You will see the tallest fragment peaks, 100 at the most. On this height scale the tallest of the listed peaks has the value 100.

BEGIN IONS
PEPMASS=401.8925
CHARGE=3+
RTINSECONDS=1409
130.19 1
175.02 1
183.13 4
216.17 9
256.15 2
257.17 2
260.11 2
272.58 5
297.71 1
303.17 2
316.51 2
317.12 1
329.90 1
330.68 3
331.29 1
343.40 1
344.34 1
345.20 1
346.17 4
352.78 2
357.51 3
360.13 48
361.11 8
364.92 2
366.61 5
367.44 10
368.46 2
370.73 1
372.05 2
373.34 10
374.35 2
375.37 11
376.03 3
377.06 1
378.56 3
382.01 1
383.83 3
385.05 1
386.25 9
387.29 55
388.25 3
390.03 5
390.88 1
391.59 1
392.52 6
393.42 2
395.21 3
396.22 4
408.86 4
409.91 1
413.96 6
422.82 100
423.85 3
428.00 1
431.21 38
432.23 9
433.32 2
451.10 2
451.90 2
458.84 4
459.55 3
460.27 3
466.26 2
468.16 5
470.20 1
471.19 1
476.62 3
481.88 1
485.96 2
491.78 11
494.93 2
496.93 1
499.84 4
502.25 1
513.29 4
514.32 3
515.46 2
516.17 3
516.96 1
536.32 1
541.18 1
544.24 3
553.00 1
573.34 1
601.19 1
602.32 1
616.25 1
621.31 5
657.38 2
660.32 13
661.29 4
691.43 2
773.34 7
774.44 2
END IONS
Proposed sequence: RQVEFLAGQR
Confidence: high, 99%
Modified residues: none
Molecular formula: C52H86N18O15
Precursor error: +3.0 ppm
Explained intensity: 59%
Bonds covered: 6 of 9
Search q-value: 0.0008
Peak labels: 303.17 = y2; 360.13 = y3; 431.21 = y4; 216.17 = y4(2+); 544.24 = y5; 346.17 = y6(2+); 460.27 = y8(2+); 513.29 = b4; 660.32 = b5; 330.68 = b5(2+); 773.34 = b6; 387.29 = b6(2+); 422.82 = b7(2+); 361.11 = y3 isotope; 432.23 = y4 isotope; 661.29 = b5 isotope; 774.44 = b6 isotope

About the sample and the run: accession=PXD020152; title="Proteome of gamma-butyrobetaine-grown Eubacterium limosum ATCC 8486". Taxonomy: Eubacterium limosum. The sample: strain: ATCC 8486; genome: CP019962.1; material: cells; treatment: gamma-butyrobetaine as growth substrate; dose: 50 mM; medium: defined anaerobic low salt medium. The protein sample was treated with trypsin for digestion. Note that the instrument was Orbitrap Fusion. Fragment tolerance: 0.5 m/z.